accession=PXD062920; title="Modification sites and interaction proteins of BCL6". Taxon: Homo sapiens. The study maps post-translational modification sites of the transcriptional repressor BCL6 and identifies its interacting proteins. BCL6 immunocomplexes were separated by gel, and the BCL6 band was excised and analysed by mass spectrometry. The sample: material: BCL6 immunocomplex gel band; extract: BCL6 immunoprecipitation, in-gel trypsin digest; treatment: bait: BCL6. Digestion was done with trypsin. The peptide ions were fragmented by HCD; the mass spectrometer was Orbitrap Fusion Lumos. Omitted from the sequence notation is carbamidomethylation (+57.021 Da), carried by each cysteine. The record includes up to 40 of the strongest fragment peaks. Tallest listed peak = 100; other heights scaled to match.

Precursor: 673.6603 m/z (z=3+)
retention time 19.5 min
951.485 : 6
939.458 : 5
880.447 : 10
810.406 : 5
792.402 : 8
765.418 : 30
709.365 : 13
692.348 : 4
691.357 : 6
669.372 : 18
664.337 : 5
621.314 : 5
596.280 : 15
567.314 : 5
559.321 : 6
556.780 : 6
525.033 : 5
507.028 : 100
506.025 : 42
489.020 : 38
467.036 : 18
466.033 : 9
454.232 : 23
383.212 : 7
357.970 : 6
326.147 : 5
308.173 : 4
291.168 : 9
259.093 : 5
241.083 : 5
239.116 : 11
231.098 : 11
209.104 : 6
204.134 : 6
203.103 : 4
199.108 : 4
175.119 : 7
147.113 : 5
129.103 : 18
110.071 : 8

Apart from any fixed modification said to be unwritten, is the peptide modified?
No modifications to list.

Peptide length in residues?
Number of residues: 19.

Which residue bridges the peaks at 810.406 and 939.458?
Spacing 129.052 -> glutamate (E), residue mass 129.043.

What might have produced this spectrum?
THSVNGITEEADPTIYSGK
Chance of being right: 99%

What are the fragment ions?
110.071 immonium H; 129.103 y1-H2O; 147.113 y1; 204.134 y2; 239.116 b2; 291.168 y3; 326.147 b3; 383.212 y7^2; 454.232 y4; 567.314 y5; 596.280 b6; 691.357 b7-H2O; 692.348 b7-NH3; 709.365 b7; 765.418 y7; 792.402 b8-H2O; 810.406 b8; 880.447 y8; 939.458 b9; 951.485 y9

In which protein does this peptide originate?
Cold shock domain-containing protein E1 (CSDE1, O75534), residues 582 to 600.

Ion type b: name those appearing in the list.
b2, b3, b6, b7, b8 and b9.